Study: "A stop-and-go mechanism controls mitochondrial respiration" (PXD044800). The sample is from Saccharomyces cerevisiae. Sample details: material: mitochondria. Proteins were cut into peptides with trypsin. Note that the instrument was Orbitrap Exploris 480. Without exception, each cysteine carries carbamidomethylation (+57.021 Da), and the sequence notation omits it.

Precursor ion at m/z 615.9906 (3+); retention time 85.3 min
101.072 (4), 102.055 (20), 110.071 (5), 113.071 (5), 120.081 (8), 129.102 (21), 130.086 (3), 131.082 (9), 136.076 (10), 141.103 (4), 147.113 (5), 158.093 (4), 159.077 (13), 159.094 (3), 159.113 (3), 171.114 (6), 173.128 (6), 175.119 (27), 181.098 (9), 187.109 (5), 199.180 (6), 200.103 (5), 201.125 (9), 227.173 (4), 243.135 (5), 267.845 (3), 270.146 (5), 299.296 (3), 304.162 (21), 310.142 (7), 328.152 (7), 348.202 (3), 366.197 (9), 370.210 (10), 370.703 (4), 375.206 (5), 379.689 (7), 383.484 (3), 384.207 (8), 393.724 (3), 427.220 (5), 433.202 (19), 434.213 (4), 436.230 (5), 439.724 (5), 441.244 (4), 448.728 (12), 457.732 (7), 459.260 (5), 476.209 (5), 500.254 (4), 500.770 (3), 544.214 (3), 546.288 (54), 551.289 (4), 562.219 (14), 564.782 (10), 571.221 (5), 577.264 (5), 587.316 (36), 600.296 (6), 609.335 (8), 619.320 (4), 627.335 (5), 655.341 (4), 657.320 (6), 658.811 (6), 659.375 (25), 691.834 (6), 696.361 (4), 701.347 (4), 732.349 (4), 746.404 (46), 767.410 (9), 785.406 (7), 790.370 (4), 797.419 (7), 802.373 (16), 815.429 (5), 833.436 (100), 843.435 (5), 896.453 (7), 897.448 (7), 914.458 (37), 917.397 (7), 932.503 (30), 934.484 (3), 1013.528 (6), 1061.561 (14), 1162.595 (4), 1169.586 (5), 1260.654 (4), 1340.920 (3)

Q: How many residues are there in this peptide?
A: It has 17 residues.

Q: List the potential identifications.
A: ASTKAQPTEVSSILEER [99%]

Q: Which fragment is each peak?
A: 101.072 (imm(Q)); 102.055 (imm(E)); 131.082 (a2+); 158.093 (y1-NH3+); 159.077 (b2+); 159.113 (internal VS-CO); 173.128 (internal SI-CO); 175.119 (y1+); 187.109 (internal VS); 200.103 (internal AQ); 201.125 (internal SI); 243.135 (internal LE); 304.162 (y2+); 310.142 (internal PTE-H2O); 328.152 (internal PTE); 370.210 (b4-H2O+); 384.207 (b8-H2O++); 427.220 (internal PTEV); 433.202 (y3+); 441.244 (b5-H2O+); 448.728 (b9-H2O++); 457.732 (b9++); 459.260 (b5+); 546.288 (y4+); 587.316 (b6+); 659.375 (y5+); 746.404 (y6+); 767.410 (b8-H2O+); 815.429 (y7-H2O+); 833.436 (y7+); 896.453 (b9-H2O+); 897.448 (b9-H2O+ isotope); 914.458 (b9+); 932.503 (y8+); 1013.528 (b10+); 1162.595 (y10+); 1169.586 (b12-H2O+)

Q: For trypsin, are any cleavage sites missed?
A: Count: 1. Location: after K4.